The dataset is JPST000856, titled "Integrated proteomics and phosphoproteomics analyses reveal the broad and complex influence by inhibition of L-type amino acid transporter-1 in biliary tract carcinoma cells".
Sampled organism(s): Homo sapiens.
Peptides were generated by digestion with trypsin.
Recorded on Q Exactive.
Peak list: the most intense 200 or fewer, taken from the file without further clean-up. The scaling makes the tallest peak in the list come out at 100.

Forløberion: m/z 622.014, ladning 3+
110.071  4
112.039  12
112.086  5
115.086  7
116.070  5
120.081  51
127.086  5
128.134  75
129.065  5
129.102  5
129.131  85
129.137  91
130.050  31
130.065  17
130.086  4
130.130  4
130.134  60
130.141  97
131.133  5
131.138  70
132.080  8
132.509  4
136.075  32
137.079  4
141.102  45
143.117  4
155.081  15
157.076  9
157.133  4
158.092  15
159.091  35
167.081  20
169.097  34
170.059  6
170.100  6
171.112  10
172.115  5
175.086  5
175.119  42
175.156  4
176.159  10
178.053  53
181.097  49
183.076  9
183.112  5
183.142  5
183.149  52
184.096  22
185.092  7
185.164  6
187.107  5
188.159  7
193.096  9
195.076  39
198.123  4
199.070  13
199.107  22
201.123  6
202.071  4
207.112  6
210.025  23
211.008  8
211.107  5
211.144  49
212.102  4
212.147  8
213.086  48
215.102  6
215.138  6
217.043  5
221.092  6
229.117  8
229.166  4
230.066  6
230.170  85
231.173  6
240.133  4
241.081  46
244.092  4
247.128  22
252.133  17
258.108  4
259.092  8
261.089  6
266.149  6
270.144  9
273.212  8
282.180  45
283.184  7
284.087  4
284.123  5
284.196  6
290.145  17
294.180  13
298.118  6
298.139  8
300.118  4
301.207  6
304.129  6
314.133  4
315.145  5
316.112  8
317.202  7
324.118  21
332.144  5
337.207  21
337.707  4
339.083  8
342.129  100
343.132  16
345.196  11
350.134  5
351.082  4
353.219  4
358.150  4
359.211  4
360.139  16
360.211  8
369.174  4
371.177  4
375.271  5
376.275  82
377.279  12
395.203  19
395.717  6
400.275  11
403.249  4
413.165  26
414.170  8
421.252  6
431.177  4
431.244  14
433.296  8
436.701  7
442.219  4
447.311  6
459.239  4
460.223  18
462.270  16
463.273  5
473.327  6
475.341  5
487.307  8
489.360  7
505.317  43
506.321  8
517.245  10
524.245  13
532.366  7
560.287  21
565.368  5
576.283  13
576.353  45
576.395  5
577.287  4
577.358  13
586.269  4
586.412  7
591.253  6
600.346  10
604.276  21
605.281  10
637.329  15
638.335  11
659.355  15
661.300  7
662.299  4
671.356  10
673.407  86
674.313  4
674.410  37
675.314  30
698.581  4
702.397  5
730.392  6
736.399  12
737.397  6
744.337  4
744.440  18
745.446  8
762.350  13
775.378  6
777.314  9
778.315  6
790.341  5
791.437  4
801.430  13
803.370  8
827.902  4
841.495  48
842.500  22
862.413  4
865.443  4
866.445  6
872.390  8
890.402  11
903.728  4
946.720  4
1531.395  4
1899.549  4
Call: (+42.01)-SETAPLAPTIPAPAEK(+229.16), probability 0.99
Mods: acetylation on the N-terminus and a TMT 6/10/11-plex tag on K16 | Formula: C81[13C]4H139N18[15N]O27 | Theoretical neutral mass: 1863.0192 Da | Explained intensity: 44% | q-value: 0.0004 | Order not shown by the fragments: S1-E2, P5-I10
Assignments:
128.13 reporter
129.13 reporter
129.14 reporter
130.13 reporter
130.13 reporter
130.14 reporter
131.13 reporter
131.14 reporter
230.17 whole tag
231.17 whole tag isotope
240.13 int. APA
241.08 b2-H2O
252.13 int. TAP-H2O
259.09 b2
266.15 int. PAP
270.14 int. TAP
282.18 int. APL
283.18 int. APL isotope
298.14 int. PAE
332.14 a3
337.21 y4++
337.71 y4++ isotope
342.13 b3-H2O
343.13 b3-H2O isotope
353.22 int. APLA
360.14 b3
369.17 int. APAE
376.28 y1
377.28 y1 isotope
413.17 b4-H2O
414.17 b4-H2O isotope
421.25 y6++
431.18 b4
487.31 y2-H2O
505.32 y2
506.32 y2 isotope
576.35 y3
577.36 y3 isotope
673.41 y4
674.41 y4 isotope
744.44 y5
745.45 y5 isotope
841.50 y6
842.50 y6 isotope